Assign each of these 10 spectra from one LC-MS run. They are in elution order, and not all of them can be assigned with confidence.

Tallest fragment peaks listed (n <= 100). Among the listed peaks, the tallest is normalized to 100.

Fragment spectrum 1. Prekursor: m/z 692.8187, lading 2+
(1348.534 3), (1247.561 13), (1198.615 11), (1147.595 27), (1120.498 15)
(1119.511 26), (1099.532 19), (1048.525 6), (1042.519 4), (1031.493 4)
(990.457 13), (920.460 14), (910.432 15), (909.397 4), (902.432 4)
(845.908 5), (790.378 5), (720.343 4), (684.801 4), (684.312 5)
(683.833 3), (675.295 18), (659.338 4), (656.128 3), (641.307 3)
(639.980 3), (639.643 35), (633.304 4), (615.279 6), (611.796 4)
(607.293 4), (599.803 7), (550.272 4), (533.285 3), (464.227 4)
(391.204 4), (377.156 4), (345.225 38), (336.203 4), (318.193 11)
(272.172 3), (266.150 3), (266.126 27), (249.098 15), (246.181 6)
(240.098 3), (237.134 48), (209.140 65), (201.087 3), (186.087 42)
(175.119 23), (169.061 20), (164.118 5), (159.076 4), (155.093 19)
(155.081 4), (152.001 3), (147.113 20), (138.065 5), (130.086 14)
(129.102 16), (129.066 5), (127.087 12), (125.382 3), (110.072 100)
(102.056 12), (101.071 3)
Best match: HQEAEMAQN[+0.9840]AVR
Conf.: probable, 95%
PTMs: deamidation on N9; Precursor error: +2.0 ppm; Residues whose order the peaks leave open: A4-E5, A7-N9, A10-V11
Peak assignments:
101.071 Q immonium
102.056 E immonium
110.072 H immonium
175.119 y1
249.098 b2-NH3
266.126 b2
345.225 y3
377.156 b3-H2O
615.279 y11-H2O 2+
659.338 y6
684.312 precursor-NH3 2+
790.378 y7
990.457 y9
1119.511 y10
1247.561 y11

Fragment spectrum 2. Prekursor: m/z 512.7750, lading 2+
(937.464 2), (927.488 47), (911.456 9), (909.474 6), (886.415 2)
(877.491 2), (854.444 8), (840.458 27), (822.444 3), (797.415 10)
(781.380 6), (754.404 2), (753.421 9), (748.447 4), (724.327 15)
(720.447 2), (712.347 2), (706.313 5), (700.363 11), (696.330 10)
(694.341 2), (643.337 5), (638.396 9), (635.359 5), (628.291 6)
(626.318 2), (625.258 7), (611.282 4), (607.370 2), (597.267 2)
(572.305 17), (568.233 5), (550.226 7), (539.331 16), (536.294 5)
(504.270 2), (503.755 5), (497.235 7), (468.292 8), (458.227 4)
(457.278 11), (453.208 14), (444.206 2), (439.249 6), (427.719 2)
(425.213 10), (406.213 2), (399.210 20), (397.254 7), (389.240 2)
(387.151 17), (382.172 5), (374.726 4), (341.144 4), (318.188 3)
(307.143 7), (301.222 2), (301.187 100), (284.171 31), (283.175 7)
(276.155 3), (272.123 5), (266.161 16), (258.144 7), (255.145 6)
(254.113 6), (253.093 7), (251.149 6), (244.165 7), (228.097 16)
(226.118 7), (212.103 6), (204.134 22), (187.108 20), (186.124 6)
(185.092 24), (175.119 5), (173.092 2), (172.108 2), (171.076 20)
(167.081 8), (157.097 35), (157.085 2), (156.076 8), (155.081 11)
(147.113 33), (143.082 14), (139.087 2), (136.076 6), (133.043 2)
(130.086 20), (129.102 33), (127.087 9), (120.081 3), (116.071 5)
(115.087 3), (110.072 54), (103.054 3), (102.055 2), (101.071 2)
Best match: PSSDVAALHK
Conf.: secure, 99%
PTMs: none; Precursor error: +0.5 ppm; Residues whose order the peaks leave open: none
Peak assignments:
110.072 H immonium
129.102 y1-H2O
130.086 y1-NH3
147.113 y1
157.097 a2
167.081 b2-H2O
185.092 b2
254.113 b3-H2O
266.161 y2-H2O
272.123 b3
284.171 y2
387.151 b4
397.254 y3
468.292 y4
539.331 y5
628.291 b7
638.396 y6
753.421 y7
822.444 y8-H2O
840.458 y8
909.474 y9-H2O
927.488 y9

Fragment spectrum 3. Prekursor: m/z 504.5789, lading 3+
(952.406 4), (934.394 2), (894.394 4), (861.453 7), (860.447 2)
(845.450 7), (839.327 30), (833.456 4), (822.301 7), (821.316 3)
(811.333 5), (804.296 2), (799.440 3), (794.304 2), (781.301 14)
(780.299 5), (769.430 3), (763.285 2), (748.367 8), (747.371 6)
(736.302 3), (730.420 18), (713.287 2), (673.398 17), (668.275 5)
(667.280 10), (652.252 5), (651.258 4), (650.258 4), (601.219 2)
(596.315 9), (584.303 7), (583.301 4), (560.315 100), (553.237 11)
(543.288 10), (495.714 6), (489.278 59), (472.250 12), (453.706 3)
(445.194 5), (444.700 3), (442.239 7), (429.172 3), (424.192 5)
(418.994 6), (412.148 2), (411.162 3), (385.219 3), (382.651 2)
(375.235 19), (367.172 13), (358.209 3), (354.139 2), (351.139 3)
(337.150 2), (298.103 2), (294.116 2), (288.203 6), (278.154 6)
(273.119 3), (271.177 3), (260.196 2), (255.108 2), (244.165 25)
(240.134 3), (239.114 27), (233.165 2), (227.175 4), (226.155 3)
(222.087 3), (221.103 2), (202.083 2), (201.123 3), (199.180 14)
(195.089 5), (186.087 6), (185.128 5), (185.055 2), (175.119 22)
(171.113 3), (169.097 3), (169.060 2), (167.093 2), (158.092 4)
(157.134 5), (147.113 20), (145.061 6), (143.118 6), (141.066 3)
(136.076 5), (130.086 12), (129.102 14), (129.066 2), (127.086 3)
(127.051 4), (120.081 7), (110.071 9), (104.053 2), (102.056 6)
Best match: THQGENN[+0.9840]GLANSIR
Conf.: secure, 98%
PTMs: deamidation on N7; Precursor error: +1.6 ppm; Residues whose order the peaks leave open: T1-H2
Peak assignments:
102.056 E immonium
110.071 H immonium
143.118 GL-CO internal
157.134 LA-CO internal
158.092 y1-NH3
171.113 GL internal
175.119 y1
185.128 LA internal
186.087 QG internal
201.123 SI internal
202.083 NS internal
221.103 b2-H2O
239.114 b2
255.108 ANS-H2O internal
271.177 y2-NH3
273.119 ANS internal
288.203 y2
358.209 y3-NH3
367.172 b3
375.235 y3
382.651 b7-H2O 2+
411.162 b8-H2O 2+
424.192 b4
429.172 QGEN internal
472.250 y4-NH3
489.278 y4
543.288 y5-NH3
553.237 b5
560.315 y5
650.258 b6-NH3
667.280 b6
673.398 y6
730.420 y7
811.333 a8
821.316 b8-H2O
822.301 b8-NH3
839.327 b8
845.450 y8
934.394 b9-H2O
952.406 b9

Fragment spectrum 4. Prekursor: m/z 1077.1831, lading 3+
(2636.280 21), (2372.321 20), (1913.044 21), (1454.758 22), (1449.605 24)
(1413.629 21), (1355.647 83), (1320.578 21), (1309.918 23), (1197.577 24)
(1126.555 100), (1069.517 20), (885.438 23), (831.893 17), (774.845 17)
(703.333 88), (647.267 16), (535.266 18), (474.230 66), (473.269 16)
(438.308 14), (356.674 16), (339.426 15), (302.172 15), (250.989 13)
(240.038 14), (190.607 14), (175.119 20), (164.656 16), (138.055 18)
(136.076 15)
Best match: GPSGP[+15.9949]P[+15.9949]GPDGNKGEP[+15.9949]GVVGAVGTAGPSGPSGLP[+15.9949]GER
Conf.: outside chance, 10%
Could also be: GPSGPP[+15.9949]GP[+15.9949]DGNKGEP[+15.9949]GVVGAVGTAGPSGPSGLP[+15.9949]GER - outside chance, 10%; GP[+15.9949]SGPP[+15.9949]GPDGNKGEP[+15.9949]GVVGAVGTAGPSGPSGLP[+15.9949]GER - outside chance, 10%
Localization is not certain.
Peak assignments, taking the likeliest candidate:
175.119 y1
474.230 y4
535.266 y11 2+
774.845 b17 2+
885.438 y9
1069.517 y11
1126.555 y12
1197.577 y13
1355.647 y15
1449.605 b16

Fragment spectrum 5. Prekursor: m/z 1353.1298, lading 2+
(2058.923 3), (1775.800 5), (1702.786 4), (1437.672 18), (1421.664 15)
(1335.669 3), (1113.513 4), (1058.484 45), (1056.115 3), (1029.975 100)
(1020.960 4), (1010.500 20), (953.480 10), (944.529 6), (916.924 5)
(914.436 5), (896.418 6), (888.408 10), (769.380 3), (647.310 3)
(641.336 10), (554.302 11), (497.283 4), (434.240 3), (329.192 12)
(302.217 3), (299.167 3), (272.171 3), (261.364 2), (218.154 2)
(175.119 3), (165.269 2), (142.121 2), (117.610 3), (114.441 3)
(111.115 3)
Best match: GFSGLQGPP[+15.9949]GPP[+15.9949]GSP[+15.9949]GEQGPSGASGPAGPR
Conf.: outside chance, 30%
Peak assignments:
175.119 y1
272.171 y2
329.192 y3
497.283 y5
554.302 y6
641.336 y7
647.310 b7
896.418 y20 2+
914.436 b10
953.480 y11
1010.500 y12
1020.960 y23-H2O 2+
1029.975 y23 2+
1058.484 y24 2+
1113.513 y25-H2O 2+
1437.672 y16
2058.923 y23

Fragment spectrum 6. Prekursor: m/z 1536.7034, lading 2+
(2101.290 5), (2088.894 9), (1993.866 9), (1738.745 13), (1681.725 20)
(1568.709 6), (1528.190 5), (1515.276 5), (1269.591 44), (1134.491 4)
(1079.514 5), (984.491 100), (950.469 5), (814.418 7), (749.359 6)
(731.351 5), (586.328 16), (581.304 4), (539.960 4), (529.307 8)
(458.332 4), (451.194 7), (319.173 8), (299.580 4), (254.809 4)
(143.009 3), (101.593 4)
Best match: GPQGLQGQQGGAGPTGP[+15.9949]P[+15.9949]GEP[+15.9949]GDP[+15.9949]GPMGPIGSR
Conf.: uncertain, 40%
Peak assignments:
319.173 y3
529.307 y5
581.304 b6
586.328 y6
749.359 b8-NH3
814.418 y8
984.491 y10
1079.514 b12
1269.591 y13
1528.190 precursor-NH3 2+
1568.709 y16
1681.725 y17
1738.745 y18
1993.866 y21
2088.894 b23

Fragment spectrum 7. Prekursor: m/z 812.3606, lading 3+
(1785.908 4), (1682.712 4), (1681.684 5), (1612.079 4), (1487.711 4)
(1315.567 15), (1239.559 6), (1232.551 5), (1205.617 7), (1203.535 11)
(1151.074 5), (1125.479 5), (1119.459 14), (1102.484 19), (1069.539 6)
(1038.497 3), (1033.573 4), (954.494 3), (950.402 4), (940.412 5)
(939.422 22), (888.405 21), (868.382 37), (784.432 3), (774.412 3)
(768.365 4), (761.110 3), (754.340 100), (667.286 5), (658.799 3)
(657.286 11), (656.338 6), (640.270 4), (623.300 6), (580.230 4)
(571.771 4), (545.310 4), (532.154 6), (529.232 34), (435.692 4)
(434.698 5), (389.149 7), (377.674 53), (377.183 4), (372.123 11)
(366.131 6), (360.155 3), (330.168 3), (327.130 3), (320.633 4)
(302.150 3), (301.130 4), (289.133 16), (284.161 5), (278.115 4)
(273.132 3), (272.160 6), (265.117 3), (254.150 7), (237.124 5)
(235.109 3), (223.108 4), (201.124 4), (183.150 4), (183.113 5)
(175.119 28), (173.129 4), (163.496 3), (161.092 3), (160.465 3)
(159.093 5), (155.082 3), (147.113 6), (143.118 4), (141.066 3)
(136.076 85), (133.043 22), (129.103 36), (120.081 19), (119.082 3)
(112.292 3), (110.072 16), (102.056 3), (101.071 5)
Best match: C[+39.9949]DLC[+57.0215]KPGFTGLTYANPQGC[+57.0215]HR
Conf.: favoured, 70%
Peak assignments:
101.071 Q immonium
110.072 H immonium
120.081 F immonium
133.043 C(cam) immonium
136.076 Y immonium
155.082 PG internal
175.119 y1
235.109 YA internal
254.150 TGL-H2O internal
265.117 y4 2+
272.160 TGL internal
289.133 C[+57.0215]K internal
302.150 PGF internal
320.633 y5-NH3 2+
372.123 b3
377.674 y6 2+
389.149 DLC[+57.0215] internal
434.698 y7 2+
529.232 y4
532.154 b4
580.230 PQGC[+57.0215]H internal
640.270 y5-NH3
657.286 y5
754.340 y6
868.382 y7
888.405 y16 2+
939.422 y8
1102.484 y9
1119.459 b10
1203.535 y10
1232.551 b11
1315.567 b12-H2O

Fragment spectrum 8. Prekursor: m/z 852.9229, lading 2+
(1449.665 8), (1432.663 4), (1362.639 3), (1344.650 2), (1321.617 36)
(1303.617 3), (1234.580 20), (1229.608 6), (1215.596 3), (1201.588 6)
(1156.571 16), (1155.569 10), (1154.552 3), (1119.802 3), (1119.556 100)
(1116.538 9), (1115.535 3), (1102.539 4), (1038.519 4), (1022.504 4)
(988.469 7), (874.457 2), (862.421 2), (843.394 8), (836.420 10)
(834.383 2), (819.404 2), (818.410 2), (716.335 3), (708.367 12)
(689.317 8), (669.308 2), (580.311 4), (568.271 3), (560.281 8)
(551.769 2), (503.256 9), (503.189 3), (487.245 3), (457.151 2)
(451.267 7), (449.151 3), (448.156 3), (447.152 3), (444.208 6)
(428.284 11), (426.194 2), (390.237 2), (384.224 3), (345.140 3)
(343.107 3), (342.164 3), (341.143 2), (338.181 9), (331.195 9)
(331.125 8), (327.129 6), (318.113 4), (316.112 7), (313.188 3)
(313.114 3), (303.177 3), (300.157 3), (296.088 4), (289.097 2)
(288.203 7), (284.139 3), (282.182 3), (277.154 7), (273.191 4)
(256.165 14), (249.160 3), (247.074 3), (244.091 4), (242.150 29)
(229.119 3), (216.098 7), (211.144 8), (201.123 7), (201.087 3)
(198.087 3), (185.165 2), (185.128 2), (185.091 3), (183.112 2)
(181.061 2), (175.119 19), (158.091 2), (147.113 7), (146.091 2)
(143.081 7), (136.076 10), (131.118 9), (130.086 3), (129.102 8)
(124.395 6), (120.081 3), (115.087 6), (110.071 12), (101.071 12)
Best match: AALQSDPWQQELYR
Conf.: secure, 99%
PTMs: none; Precursor error: +2.6 ppm; Residues whose order the peaks leave open: none
Peak assignments:
101.071 Q immonium
115.087 a2
136.076 Y immonium
143.081 b2
158.091 y1-NH3
175.119 y1
185.128 AL internal
198.087 QS-H2O internal
216.098 QS internal
242.150 LQ internal
249.160 LY-CO internal
256.165 b3
277.154 LY internal
284.139 PW internal
313.114 QSD-H2O internal
313.188 ALQ internal
331.125 QSD internal
338.181 y2
384.224 b4
444.208 LQSD internal
451.267 y3
551.769 y8-NH3 2+
560.281 y8 2+
568.271 b6-H2O
580.311 y4
708.367 y5
716.335 y11-H2O 2+
818.410 y6-H2O
819.404 y6-NH3
836.420 y6
1022.504 y7
1102.539 y8-NH3
1119.556 y8
1234.580 y9
1321.617 y10
1449.665 y11

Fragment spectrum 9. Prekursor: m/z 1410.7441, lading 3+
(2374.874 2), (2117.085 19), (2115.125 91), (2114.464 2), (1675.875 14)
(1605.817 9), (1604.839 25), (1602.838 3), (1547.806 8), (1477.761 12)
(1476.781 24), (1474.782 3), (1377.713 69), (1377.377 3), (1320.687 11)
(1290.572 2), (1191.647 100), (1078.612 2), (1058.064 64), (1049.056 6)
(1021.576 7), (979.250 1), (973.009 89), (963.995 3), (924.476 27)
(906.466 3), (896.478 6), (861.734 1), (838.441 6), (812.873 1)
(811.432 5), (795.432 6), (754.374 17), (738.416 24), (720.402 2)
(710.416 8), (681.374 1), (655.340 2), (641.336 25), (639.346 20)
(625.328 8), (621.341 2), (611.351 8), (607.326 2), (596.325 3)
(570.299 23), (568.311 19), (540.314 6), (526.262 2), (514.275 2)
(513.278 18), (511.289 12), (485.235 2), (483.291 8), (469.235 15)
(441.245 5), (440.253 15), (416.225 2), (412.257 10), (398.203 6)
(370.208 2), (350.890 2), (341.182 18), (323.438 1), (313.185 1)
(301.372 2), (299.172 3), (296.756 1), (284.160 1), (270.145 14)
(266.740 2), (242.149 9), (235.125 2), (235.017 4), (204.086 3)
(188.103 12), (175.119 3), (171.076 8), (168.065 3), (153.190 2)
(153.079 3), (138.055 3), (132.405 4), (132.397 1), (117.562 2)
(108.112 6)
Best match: unknown

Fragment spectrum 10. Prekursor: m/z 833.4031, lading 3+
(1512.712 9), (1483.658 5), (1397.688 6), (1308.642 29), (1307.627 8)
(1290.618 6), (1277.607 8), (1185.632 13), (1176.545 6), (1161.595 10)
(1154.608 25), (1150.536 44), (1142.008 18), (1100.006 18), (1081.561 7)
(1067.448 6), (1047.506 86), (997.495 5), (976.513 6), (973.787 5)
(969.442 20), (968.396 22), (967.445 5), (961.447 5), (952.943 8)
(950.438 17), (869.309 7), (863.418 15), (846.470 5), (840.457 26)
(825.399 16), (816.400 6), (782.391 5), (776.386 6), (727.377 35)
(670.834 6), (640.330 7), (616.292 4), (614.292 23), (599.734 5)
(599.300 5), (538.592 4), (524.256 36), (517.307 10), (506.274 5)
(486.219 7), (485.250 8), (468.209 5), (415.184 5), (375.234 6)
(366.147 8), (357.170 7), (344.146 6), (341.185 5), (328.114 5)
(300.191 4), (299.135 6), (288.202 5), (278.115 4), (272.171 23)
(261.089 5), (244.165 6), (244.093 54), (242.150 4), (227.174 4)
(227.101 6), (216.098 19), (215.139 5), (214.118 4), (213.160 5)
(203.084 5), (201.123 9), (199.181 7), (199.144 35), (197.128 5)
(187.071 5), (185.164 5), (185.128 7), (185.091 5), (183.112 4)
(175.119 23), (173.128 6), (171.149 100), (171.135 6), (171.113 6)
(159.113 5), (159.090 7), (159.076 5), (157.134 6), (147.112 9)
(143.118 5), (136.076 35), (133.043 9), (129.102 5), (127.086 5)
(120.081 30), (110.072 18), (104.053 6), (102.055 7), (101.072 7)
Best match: VVTNYNSAHDQN[+0.9840]SNLLIEYFR
Conf.: probable, 90%
Could also be: VVTNYNSAHDQ[+0.9840]NSNLLIEYFR - outside chance, 10%
Localization is not certain.
PTMs: deamidation on N12; Precursor error: +0.0 ppm; Residues whose order the peaks leave open: N4-Y5, N6-A8, Q11-N12, S13-L15, Y19-F20
Peak assignments, taking the likeliest candidate:
101.072 Q immonium
102.055 E immonium
110.072 H immonium
120.081 F immonium
136.076 Y immonium
159.076 SA internal
171.149 a2
173.128 VT-CO internal
175.119 y1
183.112 VT-H2O internal
199.144 b2
199.181 LL-CO internal
201.123 VT internal
216.098 TN internal
227.174 LL internal
244.093 DQ internal
278.115 NY internal
299.135 y4-NH3 2+
300.191 b3
485.250 y3
614.292 y4
727.377 y5
816.400 y13-H2O 2+
825.399 y13 2+
840.457 y6
952.943 y16-NH3 2+
961.447 y16 2+
969.442 b9-NH3
1100.006 y18 2+
1142.008 y19-NH3 2+
1150.536 y19 2+
1154.608 y9
1397.688 y11
1512.712 y12

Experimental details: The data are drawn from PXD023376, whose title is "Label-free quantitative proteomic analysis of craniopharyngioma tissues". Sampled organism(s): Homo sapiens. Protein digestion was performed with trypsin. Instrument: Q Exactive Plus (fragmentation by HCD).